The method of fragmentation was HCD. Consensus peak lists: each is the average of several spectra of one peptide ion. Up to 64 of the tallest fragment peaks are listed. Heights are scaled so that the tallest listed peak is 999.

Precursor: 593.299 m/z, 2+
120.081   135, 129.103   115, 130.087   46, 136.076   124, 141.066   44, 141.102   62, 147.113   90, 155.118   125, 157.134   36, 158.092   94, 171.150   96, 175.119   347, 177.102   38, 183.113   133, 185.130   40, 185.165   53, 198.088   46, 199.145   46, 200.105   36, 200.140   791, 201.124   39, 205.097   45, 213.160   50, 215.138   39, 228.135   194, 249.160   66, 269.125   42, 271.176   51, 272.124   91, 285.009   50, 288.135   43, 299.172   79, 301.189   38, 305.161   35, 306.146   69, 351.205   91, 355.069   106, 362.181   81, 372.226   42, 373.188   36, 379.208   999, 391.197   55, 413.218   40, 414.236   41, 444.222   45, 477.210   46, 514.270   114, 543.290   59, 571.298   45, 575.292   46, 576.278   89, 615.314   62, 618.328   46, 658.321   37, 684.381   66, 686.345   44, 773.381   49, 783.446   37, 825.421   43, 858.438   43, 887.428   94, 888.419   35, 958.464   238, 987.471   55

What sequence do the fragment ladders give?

At charge 2+, a precursor m/z of 593.299 gives a neutral mass of 1184.583 Da.

Series: y; read from: C-terminus; start: water plus a proton (19.018):
y1 147.113: +128.095 = K
y3 351.205: +204.092 = tentatively F + G, order unknown
y4 514.270: +163.065 = Y
y5 615.314: +101.044 = T
y6 686.345: +71.031 = A
y7 773.381: +87.036 = S
y8 887.428: +114.047 = N
y9 958.464: +71.036 = A
How far from the last y ion to MH+? 227.13 = tentatively A + R, or L/I + N, or Q + V, order unknown

Take a proton (1.007) as the start and read the b series from the N-terminus:
b2 228.135: +227.128 = tentatively A + R, or L/I + N, or Q + V, order unknown
b3 299.172: +71.037 = A
b4 413.218: +114.046 = N
b6 571.298: +158.080 = tentatively A + S, or G + T, order unknown

These singly charged ions give only part of the sequence: [227.128]ANSATY[204.092]K.

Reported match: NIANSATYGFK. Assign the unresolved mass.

- NI: calculated 227.127, observed 227.128
- GF: calculated 204.090, observed 204.092
The whole peptide comes to 1184.583 Da, against 1184.583 measured.

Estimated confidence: 99%
Peak annotations: F immonium at 120.081; y1-H2O+ at 129.103; y1-NH3+ at 130.087; Y immonium at 136.076; y1+ at 147.113; a2+ at 200.140; b2+ at 228.135; a3+ at 271.176; b3+ at 299.172; y3+ at 351.205; b4+ at 413.218; y8++ at 444.222; y4+ at 514.270; a6+ at 543.290; b6+ at 571.298; y5+ at 615.314; y6+ at 686.345; y7+ at 773.381; y8+ at 887.428; y8+ 13C at 888.419; y9+ at 958.464